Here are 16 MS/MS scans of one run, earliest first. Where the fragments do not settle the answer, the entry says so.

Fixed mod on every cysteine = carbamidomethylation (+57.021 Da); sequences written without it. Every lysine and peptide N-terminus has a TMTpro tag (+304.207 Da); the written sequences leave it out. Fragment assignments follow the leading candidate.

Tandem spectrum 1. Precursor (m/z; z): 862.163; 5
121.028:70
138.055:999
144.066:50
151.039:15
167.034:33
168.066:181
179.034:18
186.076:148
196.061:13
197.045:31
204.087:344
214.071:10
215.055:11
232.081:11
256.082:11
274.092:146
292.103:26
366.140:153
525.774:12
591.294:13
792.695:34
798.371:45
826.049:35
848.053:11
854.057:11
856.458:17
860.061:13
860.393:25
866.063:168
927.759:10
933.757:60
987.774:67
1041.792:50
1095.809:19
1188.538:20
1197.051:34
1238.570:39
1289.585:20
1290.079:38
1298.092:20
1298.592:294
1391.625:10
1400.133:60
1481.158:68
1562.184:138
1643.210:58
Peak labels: no ion series assigned
Assignment: no peptide assigned

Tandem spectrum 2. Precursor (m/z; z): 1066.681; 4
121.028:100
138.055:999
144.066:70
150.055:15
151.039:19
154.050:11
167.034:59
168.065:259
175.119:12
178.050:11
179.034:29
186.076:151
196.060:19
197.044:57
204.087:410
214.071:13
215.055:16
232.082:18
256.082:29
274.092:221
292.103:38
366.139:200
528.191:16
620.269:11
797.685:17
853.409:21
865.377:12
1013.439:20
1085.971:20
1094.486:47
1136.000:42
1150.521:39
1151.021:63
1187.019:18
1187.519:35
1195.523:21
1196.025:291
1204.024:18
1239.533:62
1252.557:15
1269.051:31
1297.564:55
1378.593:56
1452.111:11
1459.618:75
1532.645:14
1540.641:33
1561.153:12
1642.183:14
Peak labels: 175.119 y_1, 853.409 y_7, 1013.439 y_8, 1239.533 y_10, 620.269 y_10^2+, 138.055 HexNAc fragment, 144.066 HexNAc fragment, 168.065 HexNAc-2H2O, 186.076 HexNAc-H2O, 204.087 HexNAc, 274.092 NeuAc-H2O, 292.103 NeuAc, 366.139 HexHexNAc, 528.191 Hex2HexNAc, 797.685 Y1^3+, 865.377 Y2^3+, 1094.486 Y0^2+, 1196.025 Y1^2+, 1297.564 Y2^2+, 1378.593 Y3^2+, 1459.618 Y4^2+, 1540.641 Y5^2+
Assignment: GPNCSEPECPGNCHLR plus an N-glycan near 2076 Da; its composition is open
Match confidence: 0.90

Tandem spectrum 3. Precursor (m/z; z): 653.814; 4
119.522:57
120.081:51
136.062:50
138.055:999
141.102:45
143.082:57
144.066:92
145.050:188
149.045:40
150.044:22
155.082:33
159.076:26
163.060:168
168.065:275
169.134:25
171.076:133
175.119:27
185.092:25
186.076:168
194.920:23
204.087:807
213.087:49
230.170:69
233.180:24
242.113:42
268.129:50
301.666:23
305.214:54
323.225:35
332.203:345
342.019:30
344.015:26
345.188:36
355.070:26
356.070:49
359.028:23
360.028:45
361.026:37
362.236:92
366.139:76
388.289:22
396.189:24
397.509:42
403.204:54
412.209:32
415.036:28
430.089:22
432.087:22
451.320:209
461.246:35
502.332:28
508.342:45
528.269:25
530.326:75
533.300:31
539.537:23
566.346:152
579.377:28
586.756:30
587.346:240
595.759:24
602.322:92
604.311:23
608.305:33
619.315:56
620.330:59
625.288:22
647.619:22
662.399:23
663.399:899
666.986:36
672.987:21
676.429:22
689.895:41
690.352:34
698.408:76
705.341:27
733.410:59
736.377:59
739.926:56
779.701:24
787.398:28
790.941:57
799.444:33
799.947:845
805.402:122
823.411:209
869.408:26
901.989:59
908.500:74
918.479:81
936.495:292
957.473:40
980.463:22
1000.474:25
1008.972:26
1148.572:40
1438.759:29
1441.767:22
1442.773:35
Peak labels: 451.320 y_1, 566.346 y_2, 663.399 y_3, 332.203 y_3^2+, 533.300 b_2, 620.330 b_3, 733.410 b_4, 602.322 b_3-18, 138.055 HexNAc fragment, 144.066 HexNAc fragment, 168.065 HexNAc-2H2O, 186.076 HexNAc-H2O, 204.087 HexNAc, 366.139 HexHexNAc, 698.408 Y0^2+, 799.947 Y1^2+, 185.092 internal PD-28, 213.087 internal PD, 305.214 intact tag
Assignment: N(HexNAc2Hex5)NSIPDK
Match confidence: 0.90
Modified residues: an N-glycan of composition HexNAc2Hex5 on N1

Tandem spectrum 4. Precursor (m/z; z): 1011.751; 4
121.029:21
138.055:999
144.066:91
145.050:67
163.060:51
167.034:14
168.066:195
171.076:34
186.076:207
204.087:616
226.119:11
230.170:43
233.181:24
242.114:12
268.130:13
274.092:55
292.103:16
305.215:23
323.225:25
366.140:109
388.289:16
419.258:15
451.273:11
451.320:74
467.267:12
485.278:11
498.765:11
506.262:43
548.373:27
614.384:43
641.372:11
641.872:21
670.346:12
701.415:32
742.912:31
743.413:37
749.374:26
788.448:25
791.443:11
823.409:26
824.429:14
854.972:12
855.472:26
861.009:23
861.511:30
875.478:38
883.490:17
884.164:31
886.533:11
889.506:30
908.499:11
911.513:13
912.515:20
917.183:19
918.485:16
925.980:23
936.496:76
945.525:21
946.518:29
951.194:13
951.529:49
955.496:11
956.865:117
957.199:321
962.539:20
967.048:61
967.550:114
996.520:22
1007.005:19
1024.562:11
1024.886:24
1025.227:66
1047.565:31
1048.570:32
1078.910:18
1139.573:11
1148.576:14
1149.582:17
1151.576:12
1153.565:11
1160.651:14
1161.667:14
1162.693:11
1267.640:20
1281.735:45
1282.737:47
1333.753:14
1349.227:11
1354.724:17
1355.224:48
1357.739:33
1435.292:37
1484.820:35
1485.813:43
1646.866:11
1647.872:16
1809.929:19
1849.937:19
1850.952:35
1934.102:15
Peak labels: 451.320 y_1, 614.384 y_2, 701.415 y_3, 788.448 y_4, 875.478 y_5, 946.518 y_6, 1047.565 y_7, 1160.651 y_8, 861.009 y_10^2+, 967.048 y_12^2+, 419.258 b_1, 138.055 HexNAc fragment, 144.066 HexNAc fragment, 168.066 HexNAc-2H2O, 186.076 HexNAc-H2O, 204.087 HexNAc, 366.140 HexHexNAc, 956.865 Y1^3+, 1024.562 Y2^3+, 886.533 internal PDKQI, 305.215 intact tag, 861.511 y_10^2+ isotope, 957.199 Y1^3+ isotope, 967.550 y_12^2+ isotope, 1048.570 y_7 isotope
Assignment: NNSIPDKQITASSSYK plus an N-glycan near 1378 Da; its composition is open
Match confidence: 0.90

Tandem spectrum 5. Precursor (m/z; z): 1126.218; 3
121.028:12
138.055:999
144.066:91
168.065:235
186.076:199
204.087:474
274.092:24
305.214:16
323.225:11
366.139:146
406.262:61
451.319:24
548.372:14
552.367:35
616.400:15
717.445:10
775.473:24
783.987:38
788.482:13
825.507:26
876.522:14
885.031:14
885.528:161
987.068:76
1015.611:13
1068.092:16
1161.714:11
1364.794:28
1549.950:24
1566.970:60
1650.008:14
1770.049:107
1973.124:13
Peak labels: 451.319 y_1, 552.367 y_2, 1161.714 y_8, 406.262 b_1, 616.400 b_3, 717.445 b_4, 788.482 b_5, 1015.611 b_7, 138.055 HexNAc fragment, 144.066 HexNAc fragment, 168.065 HexNAc-2H2O, 186.076 HexNAc-H2O, 204.087 HexNAc, 366.139 HexHexNAc, 783.987 Y0^2+, 885.528 Y1^2+, 987.068 Y2^2+, 1068.092 Y3^2+, 1566.970 Y0, 1770.049 Y1, 1973.124 Y2, 305.214 intact tag
Assignment: TPLTANITK carrying about 1810 Da of N-glycan of unsettled composition
Match confidence: 0.90

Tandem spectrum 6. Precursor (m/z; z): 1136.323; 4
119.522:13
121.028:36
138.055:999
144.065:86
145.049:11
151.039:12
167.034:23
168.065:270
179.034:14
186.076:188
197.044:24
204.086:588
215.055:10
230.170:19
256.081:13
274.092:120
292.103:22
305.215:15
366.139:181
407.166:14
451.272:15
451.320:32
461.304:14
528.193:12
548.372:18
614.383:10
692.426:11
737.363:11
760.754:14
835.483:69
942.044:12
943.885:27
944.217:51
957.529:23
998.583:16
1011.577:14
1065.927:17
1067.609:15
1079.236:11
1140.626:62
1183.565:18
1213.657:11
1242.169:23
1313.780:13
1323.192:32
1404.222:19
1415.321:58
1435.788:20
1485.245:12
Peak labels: no ion series assigned
Assignment: none found

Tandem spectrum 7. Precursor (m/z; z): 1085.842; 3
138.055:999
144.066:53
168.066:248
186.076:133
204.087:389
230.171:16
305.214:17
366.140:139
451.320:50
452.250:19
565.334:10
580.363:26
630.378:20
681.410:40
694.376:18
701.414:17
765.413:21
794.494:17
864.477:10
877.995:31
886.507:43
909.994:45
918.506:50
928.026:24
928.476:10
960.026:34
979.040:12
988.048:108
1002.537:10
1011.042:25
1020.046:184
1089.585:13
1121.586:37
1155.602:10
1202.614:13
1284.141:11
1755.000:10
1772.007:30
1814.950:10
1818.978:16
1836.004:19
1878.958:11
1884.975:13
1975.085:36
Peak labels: 451.320 y_1, 580.363 y_2, 681.410 y_3, 794.494 y_4, 452.250 b_1, 565.334 b_2, 694.376 b_3, 765.413 b_4, 928.476 b_5, 1155.602 b_7, 630.378 b_3-64, 701.414 b_4-64, 864.477 b_5-64, 138.055 HexNAc fragment, 144.066 HexNAc fragment, 168.066 HexNAc-2H2O, 186.076 HexNAc-H2O, 204.087 HexNAc, 366.140 HexHexNAc, 918.506 Y0^2+, 1020.046 Y1^2+, 1121.586 Y2^2+, 1202.614 Y3^2+, 1836.004 Y0, 305.214 intact tag
Assignment: M(ox)LEAYN(HexNAc3Hex5)LTEK
Match confidence: 0.90
Modified residues: oxidation on M1 and an N-glycan of composition HexNAc3Hex5 on N6

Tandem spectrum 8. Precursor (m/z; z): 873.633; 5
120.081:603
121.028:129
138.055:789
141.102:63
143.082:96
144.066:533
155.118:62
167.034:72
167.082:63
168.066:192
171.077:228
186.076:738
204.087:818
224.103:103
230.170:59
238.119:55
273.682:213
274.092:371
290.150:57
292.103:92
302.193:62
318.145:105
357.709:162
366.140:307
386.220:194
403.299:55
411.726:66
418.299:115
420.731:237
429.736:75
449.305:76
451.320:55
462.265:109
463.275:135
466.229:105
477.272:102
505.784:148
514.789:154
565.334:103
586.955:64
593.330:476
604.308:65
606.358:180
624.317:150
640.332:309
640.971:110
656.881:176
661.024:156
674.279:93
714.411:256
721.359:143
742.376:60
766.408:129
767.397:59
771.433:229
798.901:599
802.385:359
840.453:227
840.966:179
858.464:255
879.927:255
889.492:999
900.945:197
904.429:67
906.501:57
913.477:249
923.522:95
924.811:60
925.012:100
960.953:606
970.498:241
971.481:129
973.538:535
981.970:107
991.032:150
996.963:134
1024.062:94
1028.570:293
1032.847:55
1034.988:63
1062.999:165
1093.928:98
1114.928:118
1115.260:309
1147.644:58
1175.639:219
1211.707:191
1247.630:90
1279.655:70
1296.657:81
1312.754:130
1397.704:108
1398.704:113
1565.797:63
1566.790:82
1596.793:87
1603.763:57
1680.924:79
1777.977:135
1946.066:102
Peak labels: 451.320 y_1, 1211.707 y_8, 606.358 y_8^2+, 1312.754 y_9, 656.881 y_9^2+, 1680.924 y_13, 840.966 y_13^2+, 1777.977 y_14, 889.492 y_14^2+, 593.330 y_14^3+, 925.012 y_15^2+, 1946.066 y_16, 973.538 y_16^2+, 1024.062 y_17^2+, 418.299 b_1, 565.334 b_2, 766.408 b_4, 913.477 b_5, 970.498 b_6, 1296.657 b_10, 1397.704 b_11, 1565.797 b_13, 906.501 b_6-64, 138.055 HexNAc fragment, 144.066 HexNAc fragment, 168.066 HexNAc-2H2O, 186.076 HexNAc-H2O, 204.087 HexNAc, 274.092 NeuAc-H2O, 292.103 NeuAc, 366.140 HexHexNAc, 1114.928 Y0^3+, 143.082 internal AA, 466.229 internal PPGVD, 120.081 imm(F), 1115.260 Y0^3+ isotope, 1398.704 b_11 isotope, 1566.790 b_13 isotope
Assignment: IM(ox)NSFGPSAATPAPPGVDTPPPSRPEK + O-linked sugar of composition HexNAc2Hex2NeuAc1 (+1021.360 Da) (site open)
Match confidence: 0.90

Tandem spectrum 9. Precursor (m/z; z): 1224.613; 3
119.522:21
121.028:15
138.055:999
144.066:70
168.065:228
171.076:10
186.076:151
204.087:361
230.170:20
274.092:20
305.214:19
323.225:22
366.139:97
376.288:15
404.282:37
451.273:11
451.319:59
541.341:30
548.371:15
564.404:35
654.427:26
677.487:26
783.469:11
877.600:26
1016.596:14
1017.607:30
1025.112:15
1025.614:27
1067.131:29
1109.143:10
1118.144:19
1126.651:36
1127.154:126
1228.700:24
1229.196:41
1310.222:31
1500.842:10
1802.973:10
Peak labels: 451.319 y_1, 564.404 y_2, 677.487 y_3, 877.600 y_5, 404.282 b_1, 541.341 b_2, 654.427 b_3, 376.288 a_1, 138.055 HexNAc fragment, 144.066 HexNAc fragment, 168.065 HexNAc-2H2O, 186.076 HexNAc-H2O, 204.087 HexNAc, 366.139 HexHexNAc, 1025.112 Y0^2+, 1126.651 Y1^2+, 305.214 intact tag, 1025.614 Y0^2+ isotope
Assignment: VHIN(HexNAc4Hex5)TTSDSILLK
Match confidence: 0.90
Modified residues: an N-glycan of composition HexNAc4Hex5 on N4

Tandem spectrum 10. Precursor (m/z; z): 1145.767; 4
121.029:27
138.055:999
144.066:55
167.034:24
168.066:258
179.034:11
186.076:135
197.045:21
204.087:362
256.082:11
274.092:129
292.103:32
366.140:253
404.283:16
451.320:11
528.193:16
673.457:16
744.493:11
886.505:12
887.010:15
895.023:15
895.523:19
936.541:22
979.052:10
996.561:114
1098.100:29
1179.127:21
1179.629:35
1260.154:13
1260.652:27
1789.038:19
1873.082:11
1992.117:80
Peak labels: 451.320 y_1, 404.283 b_1, 673.457 b_4, 744.493 b_5, 138.055 HexNAc fragment, 144.066 HexNAc fragment, 168.066 HexNAc-2H2O, 186.076 HexNAc-H2O, 204.087 HexNAc, 366.140 HexHexNAc, 528.193 Hex2HexNAc, 895.023 Y0^2+, 996.561 Y1^2+, 1098.100 Y2^2+, 1179.127 Y3^2+, 1260.154 Y4^2+, 1789.038 Y0, 1992.117 Y1, 895.523 Y0^2+ isotope, 1179.629 Y3^2+ isotope, 1260.652 Y4^2+ isotope
Assignment: VGLVAYSNETK, glycosylated (about 2791 Da of glycan, composition uncertain)
Match confidence: 0.90

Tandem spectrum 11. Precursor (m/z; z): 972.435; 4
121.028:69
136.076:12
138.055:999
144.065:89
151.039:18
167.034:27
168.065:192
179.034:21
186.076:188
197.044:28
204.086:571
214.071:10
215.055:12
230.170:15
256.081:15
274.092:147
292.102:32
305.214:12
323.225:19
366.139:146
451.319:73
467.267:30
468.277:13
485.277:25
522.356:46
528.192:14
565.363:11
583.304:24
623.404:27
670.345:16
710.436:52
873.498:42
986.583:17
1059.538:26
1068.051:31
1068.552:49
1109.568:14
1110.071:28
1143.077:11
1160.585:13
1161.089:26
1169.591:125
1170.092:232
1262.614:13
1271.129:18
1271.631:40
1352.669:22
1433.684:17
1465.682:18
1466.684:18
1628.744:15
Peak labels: 451.319 y_1, 522.356 y_2, 623.404 y_3, 710.436 y_4, 873.498 y_5, 986.583 y_6, 468.277 b_1, 583.304 b_2, 1262.614 b_8, 485.277 y_6-17^2+, 138.055 HexNAc fragment, 144.065 HexNAc fragment, 168.065 HexNAc-2H2O, 186.076 HexNAc-H2O, 204.086 HexNAc, 274.092 NeuAc-H2O, 292.102 NeuAc, 366.139 HexHexNAc, 528.192 Hex2HexNAc, 1068.051 Y0^2+, 1169.591 Y1^2+, 1271.129 Y2^2+, 136.076 imm(Y), 305.214 intact tag, 1068.552 Y0^2+ isotope, 1170.092 Y1^2+ isotope, 1271.631 Y2^2+ isotope
Assignment: YDFN(HexNAc4Hex4NeuAc1)SSMLYSTAK
Match confidence: 0.90
Modified residues: an N-glycan of composition HexNAc4Hex4NeuAc1 on N4

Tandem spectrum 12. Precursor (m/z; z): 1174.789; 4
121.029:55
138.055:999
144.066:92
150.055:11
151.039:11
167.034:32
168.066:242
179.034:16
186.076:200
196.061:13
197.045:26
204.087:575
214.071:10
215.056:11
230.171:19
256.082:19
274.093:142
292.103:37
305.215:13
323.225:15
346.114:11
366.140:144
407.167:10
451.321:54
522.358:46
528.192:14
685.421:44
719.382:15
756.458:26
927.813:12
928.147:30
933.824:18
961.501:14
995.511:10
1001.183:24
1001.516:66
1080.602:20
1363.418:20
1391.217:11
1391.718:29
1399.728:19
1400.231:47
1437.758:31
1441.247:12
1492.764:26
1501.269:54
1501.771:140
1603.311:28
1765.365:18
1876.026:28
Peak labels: 451.321 y_1, 522.358 y_2, 685.421 y_3, 756.458 y_4, 1080.602 b_6, 1437.758 b_9, 719.382 b_9^2+, 138.055 HexNAc fragment, 144.066 HexNAc fragment, 168.066 HexNAc-2H2O, 186.076 HexNAc-H2O, 204.087 HexNAc, 274.093 NeuAc-H2O, 292.103 NeuAc, 366.140 HexHexNAc, 528.192 Hex2HexNAc, 1001.183 Y1^3+, 1399.728 Y0^2+, 1501.269 Y1^2+, 305.215 intact tag, 1001.516 Y1^3+ isotope, 1400.231 Y0^2+ isotope, 1501.771 Y1^2+ isotope
Assignment: YELRVDLEDFENNTAYAK plus an N-glycan near 1898 Da; its composition is open
Match confidence: 0.90

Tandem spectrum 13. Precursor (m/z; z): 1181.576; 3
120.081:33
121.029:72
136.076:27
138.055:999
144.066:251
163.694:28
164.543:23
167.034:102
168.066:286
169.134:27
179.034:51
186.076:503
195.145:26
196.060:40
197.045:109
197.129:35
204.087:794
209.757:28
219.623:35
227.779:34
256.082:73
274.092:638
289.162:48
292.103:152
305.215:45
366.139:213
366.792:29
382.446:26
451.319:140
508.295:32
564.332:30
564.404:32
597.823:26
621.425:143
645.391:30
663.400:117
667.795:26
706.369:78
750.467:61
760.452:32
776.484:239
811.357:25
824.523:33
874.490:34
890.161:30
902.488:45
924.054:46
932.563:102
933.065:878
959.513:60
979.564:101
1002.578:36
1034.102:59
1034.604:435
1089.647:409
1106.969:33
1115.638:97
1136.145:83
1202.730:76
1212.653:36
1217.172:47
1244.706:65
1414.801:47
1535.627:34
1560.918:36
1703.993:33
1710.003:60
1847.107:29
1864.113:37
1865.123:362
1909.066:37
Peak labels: 451.319 y_1, 564.404 y_2, 621.425 y_3, 750.467 y_4, 1089.647 y_7, 1202.730 y_8, 564.332 b_3, 663.400 b_4, 776.484 b_5, 1002.578 b_7, 1244.706 b_9, 1414.801 b_11, 645.391 b_4-18, 138.055 HexNAc fragment, 144.066 HexNAc fragment, 168.066 HexNAc-2H2O, 186.076 HexNAc-H2O, 204.087 HexNAc, 274.092 NeuAc-H2O, 292.103 NeuAc, 366.139 HexHexNAc, 933.065 Y0^2+, 1034.604 Y1^2+, 1865.123 Y0, 305.215 intact tag
Assignment: SATVIPEIEGIK and O-linked sugar of composition HexNAc3Hex3NeuAc2 (+1677.587 Da), position not fixed by the fragments
Match confidence: 0.90

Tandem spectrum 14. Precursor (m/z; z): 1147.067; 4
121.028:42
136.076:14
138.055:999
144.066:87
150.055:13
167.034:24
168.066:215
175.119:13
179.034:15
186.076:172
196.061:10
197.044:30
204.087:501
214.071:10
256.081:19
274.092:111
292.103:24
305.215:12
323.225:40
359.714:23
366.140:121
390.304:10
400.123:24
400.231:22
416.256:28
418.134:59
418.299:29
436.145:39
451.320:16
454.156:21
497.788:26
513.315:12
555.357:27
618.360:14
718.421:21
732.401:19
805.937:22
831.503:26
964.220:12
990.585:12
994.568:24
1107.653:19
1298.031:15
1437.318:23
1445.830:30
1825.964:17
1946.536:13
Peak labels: no ion series assigned
Assignment: no peptide assigned

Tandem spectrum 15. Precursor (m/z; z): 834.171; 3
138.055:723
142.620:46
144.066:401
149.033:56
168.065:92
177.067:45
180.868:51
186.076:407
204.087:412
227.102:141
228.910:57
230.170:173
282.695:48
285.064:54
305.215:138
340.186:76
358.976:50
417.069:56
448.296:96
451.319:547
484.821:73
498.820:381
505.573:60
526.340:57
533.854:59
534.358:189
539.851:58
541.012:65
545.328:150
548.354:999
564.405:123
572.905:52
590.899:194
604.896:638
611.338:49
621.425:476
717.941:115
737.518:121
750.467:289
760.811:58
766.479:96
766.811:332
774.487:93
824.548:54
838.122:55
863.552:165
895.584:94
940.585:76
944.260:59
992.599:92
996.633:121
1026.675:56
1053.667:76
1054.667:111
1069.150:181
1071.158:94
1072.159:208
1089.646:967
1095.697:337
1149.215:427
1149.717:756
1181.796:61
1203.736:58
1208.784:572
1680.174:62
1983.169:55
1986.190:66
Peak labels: 451.319 y_1, 564.405 y_2, 621.425 y_3, 750.467 y_4, 863.552 y_5, 992.599 y_6, 1089.646 y_7, 545.328 y_7^2+, 737.518 b_1, 824.548 b_2, 895.584 b_3, 448.296 b_3^2+, 996.633 b_4, 498.820 b_4^2+, 1095.697 b_5, 548.354 b_5^2+, 1208.784 b_6, 604.896 b_6^2+, 717.941 b_8^2+, 774.487 b_9^2+, 138.055 HexNAc fragment, 144.066 HexNAc fragment, 168.065 HexNAc-2H2O, 186.076 HexNAc-H2O, 204.087 HexNAc, 766.479 Y0^3+, 1149.215 Y0^2+, 227.102 internal PE, 340.186 internal IPE, 305.215 intact tag, 1149.717 Y0^2+ isotope
Assignment: KSATVIPEIEGIK with O-linked sugar of composition HexNAc1 (+203.079 Da); the site is not settled
Match confidence: 0.90

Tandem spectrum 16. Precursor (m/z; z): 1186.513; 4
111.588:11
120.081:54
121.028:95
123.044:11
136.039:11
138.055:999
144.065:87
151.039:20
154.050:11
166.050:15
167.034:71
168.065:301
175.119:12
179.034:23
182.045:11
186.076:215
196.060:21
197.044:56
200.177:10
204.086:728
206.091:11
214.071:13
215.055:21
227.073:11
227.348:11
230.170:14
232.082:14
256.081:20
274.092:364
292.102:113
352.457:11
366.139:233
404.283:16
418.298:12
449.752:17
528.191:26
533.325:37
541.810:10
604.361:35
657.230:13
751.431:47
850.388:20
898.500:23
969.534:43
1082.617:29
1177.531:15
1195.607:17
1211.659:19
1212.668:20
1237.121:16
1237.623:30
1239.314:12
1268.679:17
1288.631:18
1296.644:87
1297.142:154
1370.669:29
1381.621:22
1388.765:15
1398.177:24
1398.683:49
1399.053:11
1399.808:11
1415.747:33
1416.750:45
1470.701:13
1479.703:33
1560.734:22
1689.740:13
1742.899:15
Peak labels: 175.119 y_1, 418.298 b_1, 533.325 b_2, 604.361 b_3, 751.431 b_4, 898.500 b_5, 969.534 b_6, 1082.617 b_7, 1211.659 b_8, 1268.679 b_9, 1415.747 b_10, 1742.899 b_13, 138.055 HexNAc fragment, 144.065 HexNAc fragment, 168.065 HexNAc-2H2O, 186.076 HexNAc-H2O, 204.086 HexNAc, 366.139 HexHexNAc, 528.191 Hex2HexNAc, 1296.644 Y1^2+, 1398.177 Y2^2+, 120.081 imm(F), 1212.668 b_8 isotope, 1297.142 Y1^2+ isotope, 1398.683 Y2^2+ isotope, 1416.750 b_10 isotope
Assignment: LDAFFALEGFPTEPNSSSR with an N-glycan of about 2353 Da, composition not settled, taking the precursor as the M+1 isotope peak
Match confidence: 0.90

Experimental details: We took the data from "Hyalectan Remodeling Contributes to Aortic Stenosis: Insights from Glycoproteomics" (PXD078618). Organism(s): Homo sapiens. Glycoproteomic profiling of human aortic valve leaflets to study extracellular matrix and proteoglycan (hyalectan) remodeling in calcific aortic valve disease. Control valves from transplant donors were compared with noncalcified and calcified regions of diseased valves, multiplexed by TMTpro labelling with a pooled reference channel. Guanidine HCl extracts of valve leaflets; reduction, alkylation, trypsin/LysC digestion, C18 cleanup, TMTpro 16plex labelling, HILIC-Z glycopeptide enrichment into 16 fractions; nanoLC C18 on Orbitrap Ascend with HCD-alt-EThcD. Conditions of this sample: material: aortic valve leaflet; extract: guanidine HCl extract, glycopeptide enriched (HILIC-Z); multiplexed groups: control valve, noncalcified and calcified regions of diseased valve, pooled reference. Digested with trypsin. Setup: Orbitrap Ascend, HCD.